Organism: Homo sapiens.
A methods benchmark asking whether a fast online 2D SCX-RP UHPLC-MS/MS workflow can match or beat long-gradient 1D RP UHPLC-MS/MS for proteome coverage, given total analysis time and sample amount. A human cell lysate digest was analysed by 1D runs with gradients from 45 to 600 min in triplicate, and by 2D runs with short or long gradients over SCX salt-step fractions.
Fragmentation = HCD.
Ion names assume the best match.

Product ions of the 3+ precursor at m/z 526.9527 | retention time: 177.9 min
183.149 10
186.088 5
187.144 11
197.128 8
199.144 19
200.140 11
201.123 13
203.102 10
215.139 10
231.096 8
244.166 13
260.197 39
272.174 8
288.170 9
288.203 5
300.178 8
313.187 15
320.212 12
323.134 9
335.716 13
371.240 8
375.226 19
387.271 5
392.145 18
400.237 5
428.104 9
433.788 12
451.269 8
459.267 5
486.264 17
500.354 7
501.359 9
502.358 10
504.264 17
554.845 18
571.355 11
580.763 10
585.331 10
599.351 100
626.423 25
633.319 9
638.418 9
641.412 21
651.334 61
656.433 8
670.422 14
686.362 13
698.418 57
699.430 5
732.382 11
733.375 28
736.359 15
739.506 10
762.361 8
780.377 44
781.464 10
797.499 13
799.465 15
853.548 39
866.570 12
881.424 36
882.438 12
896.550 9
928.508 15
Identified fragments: a2+ = 187.14, b2-H2O+ = 197.13, int VT = 201.12, int TE-CO = 203.10, b2+ = 215.14, int TE = 231.10, y2+ = 260.20, b5++ = 300.18, b3+ = 371.24, y3+ = 375.23, int FED = 392.15, b7++ = 400.24, int TRVE = 486.26, y4+ = 504.26, a5+ = 571.36, b5+ = 599.35, y5-H2O+ = 633.32, y5+ = 651.33, a6+ = 670.42, b6+ = 698.42, y12++ = 733.38, y6-H2O+ = 762.36, y6+ = 780.38, b7+ = 799.47, y7+ = 881.42, b8+ = 928.51
Shortlist: {"LTRVEVTEFEDIK": "confident, 99%"}
Molecular formula: C70H115N17O24
Calculated monoisotopic mass: 1577.8301 Da
Precursor error: +3.9 ppm
Bond coverage: 10 of 12
Protein: Protein SET (SET, Q01105)
Position in protein: 120-132
Species: Homo sapiens
Observed mass: 1577.836 Da